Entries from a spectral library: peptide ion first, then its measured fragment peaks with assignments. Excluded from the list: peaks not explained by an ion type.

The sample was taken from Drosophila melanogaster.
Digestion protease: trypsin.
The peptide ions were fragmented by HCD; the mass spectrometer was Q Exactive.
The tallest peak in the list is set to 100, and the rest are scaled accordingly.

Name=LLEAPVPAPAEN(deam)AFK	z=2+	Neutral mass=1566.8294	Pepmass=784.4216
         m/z            I   Annotation
======================================
     945.464          100          y9+
     199.180           85          a2+
     227.175           82          b2+
     777.375           72          y7+
     356.218           40          b3+
     169.097           37  internal-AP
     169.133           35 internal-PV-CO
    1141.585           34         y11+
     129.102           28      y1-H2O+
     197.128           23  internal-PV
     365.217           22          y3+
     314.170           20 internal-LEA
     480.244           19          y4+
     581.254           17 internal-PAPAEN(deam)
     298.139           17 internal-EAP
     268.165           16 internal-APV
     120.081           15   F immonium
     413.165           15 internal-PAEN(deam)
     147.112           15          y1+
     473.236           14         y9++
     141.102           14 internal-AP-CO
     294.180           13          y2+
     201.086           12  internal-EA
     243.133           12  internal-LE
     427.255           11          b4+
     848.411           10          y8+
     389.192           10         y7++
     609.285            8          y5+
     927.453            8      y9-H2O+
     130.086            8      y1-NH3+
     102.055            7   E immonium
//
Posterior probability: 99%